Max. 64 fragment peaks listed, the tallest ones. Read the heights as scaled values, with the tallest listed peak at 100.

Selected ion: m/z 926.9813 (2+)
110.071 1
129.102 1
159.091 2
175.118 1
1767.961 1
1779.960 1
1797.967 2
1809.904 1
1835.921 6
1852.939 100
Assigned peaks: 175.118 y1; 1852.939 prec
Proposed sequence: RNETGLSVAASSLFTSGR
ID confidence: low
Runners-up: none
Measured neutral mass: 1851.948 Da

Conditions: Species: Homo sapiens. For digestion, trypsin was used. Mass spectrometer: Q Exactive. Note that fragments of known charge are reported as if singly charged.